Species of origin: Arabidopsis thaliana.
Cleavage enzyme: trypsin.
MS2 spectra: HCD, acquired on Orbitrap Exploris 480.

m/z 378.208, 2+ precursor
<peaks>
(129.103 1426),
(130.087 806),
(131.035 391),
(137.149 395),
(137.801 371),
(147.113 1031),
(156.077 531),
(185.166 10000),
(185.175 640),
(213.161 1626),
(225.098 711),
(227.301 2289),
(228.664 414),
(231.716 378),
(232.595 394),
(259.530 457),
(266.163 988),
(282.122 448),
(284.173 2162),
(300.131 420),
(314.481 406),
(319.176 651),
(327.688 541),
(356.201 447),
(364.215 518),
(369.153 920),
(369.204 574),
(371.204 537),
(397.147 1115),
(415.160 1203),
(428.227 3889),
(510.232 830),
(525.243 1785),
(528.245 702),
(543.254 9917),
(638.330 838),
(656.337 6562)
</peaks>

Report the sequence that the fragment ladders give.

The precursor appears at m/z 378.208 with charge 2+; its neutral mass is 754.401 Da.

y-ion ladder, read starting at the C-terminus, from H2O plus a proton (19.018):
y1 147.113: +128.095 = K
y2 284.173: +137.060 = H
y3 371.204: +87.031 = S
y4 428.227: +57.023 = G
y5 543.254: +115.027 = D
y6 656.337: +113.083 = L/I
The whole peptide (MH+) lies 99.07 above the last y ion, matching V

The matched peptide is VLDGSHK, calculated mass 754.397 Da. Caveat: nothing in these steps tells L from I.

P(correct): 90%
Ion assignments: 129.10 y1-18, 130.09 y1-17, 147.11 y1, 185.17 a2, 213.16 b2, 225.10 internal-SH, 266.16 y2-18, 282.12 internal-GSH, 284.17 y2, 369.20 precursor-18^2, 371.20 y3, 397.15 internal-DGSH, 428.23 y4, 525.24 y5-18, 543.25 y5, 638.33 y6-18, 656.34 y6